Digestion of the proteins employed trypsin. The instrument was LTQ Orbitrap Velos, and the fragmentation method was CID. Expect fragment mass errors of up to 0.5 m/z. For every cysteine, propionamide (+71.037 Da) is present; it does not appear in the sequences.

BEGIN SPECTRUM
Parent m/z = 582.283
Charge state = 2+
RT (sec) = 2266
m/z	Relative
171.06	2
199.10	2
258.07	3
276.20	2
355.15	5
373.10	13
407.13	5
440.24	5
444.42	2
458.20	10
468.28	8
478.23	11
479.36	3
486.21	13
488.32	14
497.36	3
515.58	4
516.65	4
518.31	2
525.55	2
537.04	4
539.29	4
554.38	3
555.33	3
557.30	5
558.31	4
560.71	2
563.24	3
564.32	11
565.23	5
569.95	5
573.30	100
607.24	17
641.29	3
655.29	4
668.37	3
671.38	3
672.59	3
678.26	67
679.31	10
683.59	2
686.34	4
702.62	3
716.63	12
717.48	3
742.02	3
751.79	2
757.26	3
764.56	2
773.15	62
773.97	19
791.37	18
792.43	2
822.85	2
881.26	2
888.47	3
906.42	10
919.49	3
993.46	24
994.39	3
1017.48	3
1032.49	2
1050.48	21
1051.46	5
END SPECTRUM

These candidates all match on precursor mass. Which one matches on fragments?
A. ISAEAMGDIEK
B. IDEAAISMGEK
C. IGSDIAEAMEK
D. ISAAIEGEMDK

Candidate C.

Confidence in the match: near certain, 99%
Annotation: b2 = 171.06 | y2 = 276.20 | b4-H2O = 355.15 | b4 = 373.10 | y3 = 407.13 | a5 = 458.20 | b5-H2O = 468.28 | y4 = 478.23 | y4 13C = 479.36 | b5 = 486.21 | y9-H2O²⁺ = 488.32 | b6-H2O = 539.29 | b6 = 557.30 | parent-H2O²⁺ = 573.30 | y5 = 607.24 | b7-H2O = 668.37 | y6 = 678.26 | y6 13C = 679.31 | b7 = 686.34 | b8 = 757.26 | y7 = 791.37 | y7 13C = 792.43 | y8 = 906.42 | y9 = 993.46 | y9 13C = 994.39 | b10 = 1017.48 | y10-H2O = 1032.49 | y10 = 1050.48 | y10 13C = 1051.46